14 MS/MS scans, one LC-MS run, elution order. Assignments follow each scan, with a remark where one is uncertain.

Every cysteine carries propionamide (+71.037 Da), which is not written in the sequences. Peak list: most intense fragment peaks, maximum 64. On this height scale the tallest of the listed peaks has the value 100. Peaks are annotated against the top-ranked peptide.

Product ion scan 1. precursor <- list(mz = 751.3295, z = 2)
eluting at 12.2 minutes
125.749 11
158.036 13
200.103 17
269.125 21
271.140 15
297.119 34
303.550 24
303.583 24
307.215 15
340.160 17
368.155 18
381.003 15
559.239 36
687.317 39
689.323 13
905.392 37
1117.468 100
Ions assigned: y5 at 689.32 | y7 +SE at 905.39 | y9 +PD at 1117.47 | y9(2+) at 559.24 | b3 +GAA at 200.10 | b4 +A at 271.14 | b5-NH3 at 368.16
Top hit: GAAANPDSEEQQ(+0.98)QR
Reliability: less likely, 35%
Other contenders: GAAANPDSEEQ(+0.98)QQR - less likely, 30%; GAAANPDSEEQQQ(+0.98)R - less likely, 25%
From protein: Talin 1 (TLN1, A0AAA9RW41)
Organism: Bos taurus

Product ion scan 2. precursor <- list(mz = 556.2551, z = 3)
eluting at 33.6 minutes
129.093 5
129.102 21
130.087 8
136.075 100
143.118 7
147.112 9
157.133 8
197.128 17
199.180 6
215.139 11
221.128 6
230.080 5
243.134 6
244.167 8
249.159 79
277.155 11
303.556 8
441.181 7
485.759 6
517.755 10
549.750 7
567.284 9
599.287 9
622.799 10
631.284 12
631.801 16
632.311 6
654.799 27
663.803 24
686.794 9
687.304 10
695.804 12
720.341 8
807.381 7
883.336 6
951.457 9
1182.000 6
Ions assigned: y1 +K at 147.11 | y3 +M(+31.99)M at 441.18 | y8 at 951.46 | y9(2+) +M(+15.99) at 549.75 | y10(2+) +Y at 631.28 | y11(2+) +E at 695.80 | b2 +YI at 277.16 | y1-H2O at 129.10 | y1-NH3 at 130.09 | y9-CH4SO(2+) at 517.76 | y10-CH4SO(2+) at 599.29 | y11-CH4SO(2+) at 663.80 | b11-NH3(2+) at 686.79 | a2 at 249.16 | int IE-CO at 215.14 | int IE at 243.13 | Y immonium at 136.08
Top hit: YIEYM(+15.99)GPIKDM(+31.99)MK
Reliability: about even, 50%
Other contenders: YIEYM(+15.99)GPIKDMM(+31.99)K - about even, 40%
From protein: 15-hydroxyprostaglandin dehydrogenase [NAD(+)] (HPGD, Q3T0C2)
Organism: Bos taurus

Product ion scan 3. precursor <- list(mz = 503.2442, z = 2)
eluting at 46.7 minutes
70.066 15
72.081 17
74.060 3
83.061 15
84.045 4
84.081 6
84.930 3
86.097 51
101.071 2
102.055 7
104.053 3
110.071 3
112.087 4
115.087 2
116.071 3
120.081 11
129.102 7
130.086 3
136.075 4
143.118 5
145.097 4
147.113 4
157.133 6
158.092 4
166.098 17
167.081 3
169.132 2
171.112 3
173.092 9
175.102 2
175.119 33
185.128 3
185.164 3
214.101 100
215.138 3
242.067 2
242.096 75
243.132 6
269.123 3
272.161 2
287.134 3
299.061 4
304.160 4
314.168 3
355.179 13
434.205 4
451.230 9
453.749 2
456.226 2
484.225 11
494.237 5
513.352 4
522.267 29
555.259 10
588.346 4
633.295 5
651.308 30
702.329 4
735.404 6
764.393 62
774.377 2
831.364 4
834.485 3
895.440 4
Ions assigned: no assignments
Top hit: unknown

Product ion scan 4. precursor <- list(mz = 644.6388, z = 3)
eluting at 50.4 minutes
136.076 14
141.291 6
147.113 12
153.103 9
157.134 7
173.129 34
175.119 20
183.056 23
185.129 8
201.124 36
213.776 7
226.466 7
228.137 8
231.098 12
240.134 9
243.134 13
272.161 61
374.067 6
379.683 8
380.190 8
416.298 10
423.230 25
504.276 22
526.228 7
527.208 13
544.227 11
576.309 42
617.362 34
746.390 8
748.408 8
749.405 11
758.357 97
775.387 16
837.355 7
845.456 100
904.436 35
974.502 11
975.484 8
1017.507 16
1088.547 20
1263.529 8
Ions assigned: y1 +R at 175.12 | y4 +SLE at 504.28 | y5 +L at 617.36 | y6 +M at 748.41 | y7 +P at 845.46 | y7(2+) at 423.23 | y8 +E at 974.50 | b5 at 544.23 | b2-NH3 at 240.13 | b5-H2O at 526.23 | b5-NH3 at 527.21
Top hit: QKN(+0.98)GDPSTEEPMLSLER
Reliability: highly likely, 85%
Calculated monoisotopic mass: 1930.8942 Da
From protein: Small ribosomal subunit protein mS34 (MRPS34, P82929)
Organism: Bos taurus

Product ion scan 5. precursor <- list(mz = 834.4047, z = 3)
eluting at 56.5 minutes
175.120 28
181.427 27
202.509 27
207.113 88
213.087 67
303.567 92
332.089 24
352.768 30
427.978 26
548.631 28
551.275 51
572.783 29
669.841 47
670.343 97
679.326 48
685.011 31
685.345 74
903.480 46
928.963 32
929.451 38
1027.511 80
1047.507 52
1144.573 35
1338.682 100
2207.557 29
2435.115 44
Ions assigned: y1 +R at 175.12 | y9 at 1047.51 | y10 +P at 1144.57 | y10(2+) at 572.78 | y12 +PP at 1338.68 | y12(2+) at 669.84 | y16(2+) at 928.96 | a2 at 207.11 | y12(2+) isotope at 670.34
Top hit: SFPDPVTDCKPPPPAQEFQTAR at M+2
Reliability: about even, 60%

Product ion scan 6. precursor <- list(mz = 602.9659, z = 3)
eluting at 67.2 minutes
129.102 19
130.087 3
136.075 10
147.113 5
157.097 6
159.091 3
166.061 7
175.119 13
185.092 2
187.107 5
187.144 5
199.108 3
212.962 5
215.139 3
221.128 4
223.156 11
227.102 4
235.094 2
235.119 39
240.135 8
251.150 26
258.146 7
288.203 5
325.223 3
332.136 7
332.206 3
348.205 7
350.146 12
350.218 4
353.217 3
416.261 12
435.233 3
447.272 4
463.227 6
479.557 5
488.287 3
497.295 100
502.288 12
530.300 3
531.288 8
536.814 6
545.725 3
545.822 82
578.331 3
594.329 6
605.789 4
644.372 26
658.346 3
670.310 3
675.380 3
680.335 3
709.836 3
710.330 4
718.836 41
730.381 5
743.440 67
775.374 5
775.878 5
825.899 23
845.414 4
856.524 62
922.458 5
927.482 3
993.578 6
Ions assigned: y1 +R at 175.12 | y3 +LQ at 416.26 | y4 +N at 530.30 | y6 +AE at 730.38 | y7 +D at 845.41 | y10(2+) +TIE(+21.98) at 605.79 | y11(2+) +E at 670.31 | y12(2+) +P at 718.84 | y13(2+) +L at 775.37 | y14(2+) +T at 825.90 | b2 +GV at 157.10 | b3 +T at 258.15 | y12-H2O(2+) at 709.84 | y12-NH3(2+) at 710.33 | b3-H2O at 240.14 | b4-H2O at 353.22 | a2 at 129.10 | y13(2+) isotope at 775.88
Top hit: GVTLPETIEDAENLQR with a sodium ion in place of a proton (+21.982 Da) (unlocalised)
Reliability: highly likely, 90%
From protein: Solute carrier family 22 member 1 (SLC22A1, A7MBE0)
Organism: Bos taurus

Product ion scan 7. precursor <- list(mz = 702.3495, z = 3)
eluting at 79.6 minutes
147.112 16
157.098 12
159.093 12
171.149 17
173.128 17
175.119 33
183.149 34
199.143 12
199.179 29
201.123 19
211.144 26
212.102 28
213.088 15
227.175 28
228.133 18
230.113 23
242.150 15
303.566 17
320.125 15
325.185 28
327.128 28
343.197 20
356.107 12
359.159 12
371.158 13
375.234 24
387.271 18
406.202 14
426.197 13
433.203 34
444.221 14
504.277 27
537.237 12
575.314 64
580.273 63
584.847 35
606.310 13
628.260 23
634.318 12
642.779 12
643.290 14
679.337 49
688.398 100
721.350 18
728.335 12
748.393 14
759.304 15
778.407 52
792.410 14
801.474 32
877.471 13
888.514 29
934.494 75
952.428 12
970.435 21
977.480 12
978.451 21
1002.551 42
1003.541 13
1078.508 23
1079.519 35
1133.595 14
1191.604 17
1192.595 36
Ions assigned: y1 +R at 175.12 | y3 +LS at 375.23 | y4 +E at 504.28 | y5 +A at 575.31 | y6 +L at 688.40 | y7 +I at 801.47 | y8 +S at 888.51 | y9 +N at 1002.55 | y10 +M at 1133.60 | b2 +QT at 230.11 | b3 +I at 343.20 | b2-H2O at 212.10 | b2-NH3 at 213.09 | b3-H2O at 325.19 | b9-H2O at 952.43 | int PASD at 371.16 | int PASDQE at 628.26
Top hit: QTIPASDQEMNSILAELSR at M+2
Reliability: highly likely, 95%
Calculated monoisotopic mass: 2102.0314 Da
From protein: Plexin B1 (PLXNB1, E1B7F6)
Organism: Bos taurus

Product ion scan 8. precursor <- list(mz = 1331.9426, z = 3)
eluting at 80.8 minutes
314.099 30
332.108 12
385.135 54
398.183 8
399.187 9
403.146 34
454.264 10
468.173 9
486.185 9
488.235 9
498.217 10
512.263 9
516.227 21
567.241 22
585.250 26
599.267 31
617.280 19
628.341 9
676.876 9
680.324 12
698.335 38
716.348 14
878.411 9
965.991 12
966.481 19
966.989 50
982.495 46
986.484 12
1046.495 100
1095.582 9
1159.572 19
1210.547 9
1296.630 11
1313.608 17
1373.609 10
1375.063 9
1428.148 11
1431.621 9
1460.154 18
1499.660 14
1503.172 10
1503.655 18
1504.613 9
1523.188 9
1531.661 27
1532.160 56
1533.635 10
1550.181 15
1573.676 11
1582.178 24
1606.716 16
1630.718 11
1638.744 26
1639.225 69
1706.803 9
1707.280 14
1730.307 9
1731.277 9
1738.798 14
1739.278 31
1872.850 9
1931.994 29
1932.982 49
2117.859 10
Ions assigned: y8 at 878.41 | y10 +PA at 1046.50 | y11 +L at 1159.57 | y12 +H at 1296.63 | y22(2+) at 1210.55 | y24(2+) +YY at 1373.61 | y27(2+) +SGD at 1503.17 | y28(2+) +G at 1531.66 | y29(2+) +T at 1582.18 | y30(2+) +L at 1638.74 | y32(2+) +TV at 1738.80 | b3 +DES at 332.11 | b4 +A at 403.15 | b5 +I at 516.23 | b6 +T at 617.28 | b7 +V at 716.35 | y10-CH4SO at 982.50 | y11-CH4SO at 1095.58 | y28-CH4SO(2+) at 1499.66 | y29-CH4SO(2+) at 1550.18 | y29-NH3(2+) at 1573.68 | y32-NH3(2+) at 1730.31 | b3-H2O at 314.10 | b4-H2O at 385.14 | b5-H2O at 498.22 | b6-H2O at 599.27 | b7-H2O at 698.34 | a5 at 488.24 | y28(2+) isotope at 1532.16
Top hit: DESAITVLTGSGDYYCSGNDLTNFTHLPAGGLEEM(+15.99)AR at M+2
Reliability: highly likely, 85%
Calculated monoisotopic mass: 3990.7888 Da
From protein: Enoyl-CoA delta isomerase 2 (ECI2, A0AAA9TZC7)
Organism: Bos taurus

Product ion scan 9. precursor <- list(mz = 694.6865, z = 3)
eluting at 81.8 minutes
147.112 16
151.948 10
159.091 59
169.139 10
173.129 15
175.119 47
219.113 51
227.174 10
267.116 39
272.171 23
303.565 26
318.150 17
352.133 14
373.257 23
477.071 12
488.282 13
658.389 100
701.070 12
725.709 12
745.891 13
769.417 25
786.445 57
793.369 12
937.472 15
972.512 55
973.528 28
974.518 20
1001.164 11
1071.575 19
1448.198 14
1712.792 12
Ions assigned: y1 +R at 175.12 | y3 +VV at 373.26 | y4 +D at 488.28 | y6 +GL at 658.39 | y7 +Q at 786.45 | y8 +W at 972.51 | y9 +V at 1071.58 | b3 +YMG at 352.13 | y7-NH3 at 769.42 | a2 at 267.12 | int VAM(+15.99) at 318.15 | W immonium at 159.09
Top hit: YMGSGPVVAM(+15.99)VWQGLDVVR at M+2
Reliability: more likely than not, 70%
Other contenders: YM(+15.99)GSGPVVAMVWQGLDVVR at M+2 - less likely, 20%
From protein: Nucleoside diphosphate kinase (NME3, A5PK70)
Organism: Bos taurus

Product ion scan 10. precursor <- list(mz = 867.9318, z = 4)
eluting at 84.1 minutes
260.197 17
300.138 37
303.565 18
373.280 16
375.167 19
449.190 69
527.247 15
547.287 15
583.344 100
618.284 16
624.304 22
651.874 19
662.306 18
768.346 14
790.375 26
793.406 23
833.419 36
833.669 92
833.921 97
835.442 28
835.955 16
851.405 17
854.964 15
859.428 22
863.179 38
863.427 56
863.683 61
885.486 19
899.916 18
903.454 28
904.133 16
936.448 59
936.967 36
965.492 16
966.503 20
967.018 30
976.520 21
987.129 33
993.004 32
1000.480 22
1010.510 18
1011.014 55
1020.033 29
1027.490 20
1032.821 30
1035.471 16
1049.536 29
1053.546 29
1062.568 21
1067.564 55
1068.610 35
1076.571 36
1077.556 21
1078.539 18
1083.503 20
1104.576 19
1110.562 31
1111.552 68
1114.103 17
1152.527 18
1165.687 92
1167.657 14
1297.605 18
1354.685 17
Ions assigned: y2 +LK at 260.20 | y3 +L at 373.28 | y9 at 1068.61 | y10 +P at 1165.69 | y10(2+) at 583.34 | y11(2+) +H at 651.87 | y14(2+) +YGF at 835.44 | y16(2+) +YV at 966.50 | y17(2+) +C at 1053.55 | y18(2+) +N at 1110.56 | y27(3+) at 1078.54 | y28(4+) +P at 833.42 | b15(2+) at 899.92 | b18(2+) +YGF at 1083.50 | b19(3+) +H at 768.35 | precursor-H2O(4+) at 863.18 | precursor-NH3(4+) at 863.43 | int PNY at 375.17 | int PEDGK at 527.25 | y28(4+) isotope at 833.67 | y28(4+) 2nd isotope at 833.92 | precursor-NH3(4+) isotope at 863.68
Top hit: HPPEDGKPNYLNCYVYGFHPPQIEIDLLK at M+1
Reliability: highly likely, 85%
Calculated monoisotopic mass: 3466.7020 Da

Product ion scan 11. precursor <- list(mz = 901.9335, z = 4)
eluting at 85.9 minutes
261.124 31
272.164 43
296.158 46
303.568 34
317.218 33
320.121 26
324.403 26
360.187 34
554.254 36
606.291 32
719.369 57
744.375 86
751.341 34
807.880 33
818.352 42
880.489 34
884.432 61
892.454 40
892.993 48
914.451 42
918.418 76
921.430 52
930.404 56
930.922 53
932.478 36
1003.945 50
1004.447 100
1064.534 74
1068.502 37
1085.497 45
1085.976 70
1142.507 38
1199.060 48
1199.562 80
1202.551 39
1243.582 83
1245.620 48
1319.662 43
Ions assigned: y6 at 744.38 | y7 +C at 918.42 | y10 +PDI at 1243.58 | y15(2+) at 930.40 | y16(2+) +F at 1003.95 | y17(2+) +Y at 1085.50 | b8 at 921.43 | b9(2+) +W at 554.25 | b11 +VL at 1319.66 | y16(2+) isotope at 1004.45
Top hit: TDKDYLGQWVLIYFGFTHCPDICPEELEK at M+3
Reliability: highly likely, 90%
Calculated monoisotopic mass: 3600.6945 Da
From protein: Protein SCO1 homolog, mitochondrial (SCO1, A1A4J8)
Organism: Bos taurus

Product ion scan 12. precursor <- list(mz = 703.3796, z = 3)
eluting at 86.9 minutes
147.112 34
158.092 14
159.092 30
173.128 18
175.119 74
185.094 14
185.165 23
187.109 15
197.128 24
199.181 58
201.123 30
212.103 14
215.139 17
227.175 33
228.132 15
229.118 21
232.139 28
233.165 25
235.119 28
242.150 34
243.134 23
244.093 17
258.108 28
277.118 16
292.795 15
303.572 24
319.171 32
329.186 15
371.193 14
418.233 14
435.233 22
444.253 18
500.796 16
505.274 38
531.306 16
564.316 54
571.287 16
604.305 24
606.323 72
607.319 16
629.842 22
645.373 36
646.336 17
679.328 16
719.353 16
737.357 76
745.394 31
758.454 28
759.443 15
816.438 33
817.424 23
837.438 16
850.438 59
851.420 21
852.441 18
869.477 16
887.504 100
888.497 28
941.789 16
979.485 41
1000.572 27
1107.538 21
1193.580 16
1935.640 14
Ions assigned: y1 +R at 175.12 | y2 +G at 232.14 | y3 +S at 319.17 | y4 +V at 418.23 | y5 +S at 505.27 | y6 +T at 606.32 | y7 +M at 737.36 | y8 +I at 850.44 | y9 +E at 979.49 | y10 +Q at 1107.54 | b2 +HP at 235.12 | b4 +SL at 435.23 | b6 +PL at 645.37 | b7 +L at 758.45 | b8 +E at 887.50 | b8(2+) at 444.25 | b9 +L at 1000.57 | b9(2+) at 500.80 | y1-NH3 at 158.09 | y7-H2O at 719.35 | b8-H2O at 869.48 | int SL-CO at 173.13 | int SV at 187.11 | int LL-CO at 199.18 | int SL at 201.12 | int LE-CO at 215.14 | int LL at 227.18 | int LQ at 242.15 | int LE at 243.13 | int QE at 258.11 | int ELQ at 371.19
Top hit: HPSLPLLELQEIMTSVSGR at M+1
Reliability: almost certain, 99%
Calculated monoisotopic mass: 2106.1143 Da
From protein: acetyl-CoA carboxylase (ACACB, A0ABI0NPZ4)
Organism: Bos taurus

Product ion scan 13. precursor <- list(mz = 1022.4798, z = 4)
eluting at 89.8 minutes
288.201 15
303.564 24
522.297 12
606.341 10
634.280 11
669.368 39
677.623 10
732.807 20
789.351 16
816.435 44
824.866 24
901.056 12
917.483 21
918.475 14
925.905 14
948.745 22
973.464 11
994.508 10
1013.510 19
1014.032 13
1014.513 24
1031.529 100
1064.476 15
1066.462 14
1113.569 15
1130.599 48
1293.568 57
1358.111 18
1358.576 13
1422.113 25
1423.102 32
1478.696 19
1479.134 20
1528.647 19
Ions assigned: y2 +LR at 288.20 | y4 +SF at 522.30 | y5 +F at 669.37 | y6 +F at 816.44 | y7 +T at 917.48 | y8 +N at 1031.53 | y9 +V at 1130.60 | y27(3+) at 1013.51 | b13(2+) at 732.81 | b14(2+) +L at 789.35 | b15(2+) +A at 824.87 | b17(2+) +MA at 925.91 | b24(2+) at 1293.57 | b26(2+) +QE at 1422.11 | y8-NH3 at 1014.51 | y9-NH3 at 1113.57
Top hit: GGEQEEDRFDGMLLAMAQQHEGGVQELVNTFFSFLR at M+1
Reliability: more likely than not, 75%
Other contenders: GGEQEEDRFDGMLLAMAQQHEGGVQ(+0.98)ELVNTFFSFLR - less likely, 10%
From protein: Nuclear migration protein nudC (NUDC, Q17QG2)
Organism: Bos taurus

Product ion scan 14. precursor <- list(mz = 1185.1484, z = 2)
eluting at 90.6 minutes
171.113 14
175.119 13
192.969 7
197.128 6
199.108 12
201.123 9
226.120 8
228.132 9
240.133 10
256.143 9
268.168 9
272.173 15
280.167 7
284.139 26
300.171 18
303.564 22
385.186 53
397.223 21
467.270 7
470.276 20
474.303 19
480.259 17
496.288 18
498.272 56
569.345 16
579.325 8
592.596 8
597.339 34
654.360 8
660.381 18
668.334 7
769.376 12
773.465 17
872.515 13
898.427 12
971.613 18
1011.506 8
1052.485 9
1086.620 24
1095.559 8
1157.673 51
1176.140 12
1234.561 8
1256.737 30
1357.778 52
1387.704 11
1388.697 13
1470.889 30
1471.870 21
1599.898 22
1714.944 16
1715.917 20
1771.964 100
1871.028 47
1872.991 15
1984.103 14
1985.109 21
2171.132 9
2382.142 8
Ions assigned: y1 +R at 175.12 | y4 +SVL at 474.30 | y5 +W at 660.38 | y6 +L at 773.47 | y8 +VV at 971.61 | y9 +D at 1086.62 | y10 +A at 1157.67 | y11 +V at 1256.74 | y12 +T at 1357.78 | y13 +L at 1470.89 | y14 +E at 1599.90 | y15 +D at 1714.94 | y16 +G at 1771.96 | y17 +V at 1871.03 | y18 +L at 1984.10 | b2 +TP at 199.11 | b3 +W at 385.19 | b4 +L at 498.27 | b5 +V at 597.34 | b6 +G at 654.36 | b7 +D at 769.38 | b8 +E at 898.43 | b9 +L at 1011.51 | b4-H2O at 480.26 | b5-H2O at 579.33 | a2 at 171.11 | a4 at 470.28 | a5 at 569.35 | precursor-NH3(2+) at 1176.14 | int TV at 201.12 | int PW-CO at 256.14 | int WL-CO at 272.17 | int PW at 284.14 | int WL at 300.17 | int PWL at 397.22 | int PWLV at 496.29 | y18 isotope at 1985.11
Top hit: TPWLVGDELTVADVVLWSVLR at M+1
Reliability: almost certain, 99%
Calculated monoisotopic mass: 2367.2838 Da
From protein: Aminoacyl tRNA synthase complex-interacting multifunctional protein 2 (AIMP2, Q0II26)
Organism: Bos taurus

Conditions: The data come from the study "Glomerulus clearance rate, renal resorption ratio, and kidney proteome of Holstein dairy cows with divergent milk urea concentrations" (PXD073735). Sample organism: Bos taurus. The sample: strain: German Holstein; material: kidney cortex and medulla; medium: total mixed ration, 15% crude protein. Digestion of the proteins employed trypsin. Acquired on Q Exactive HF.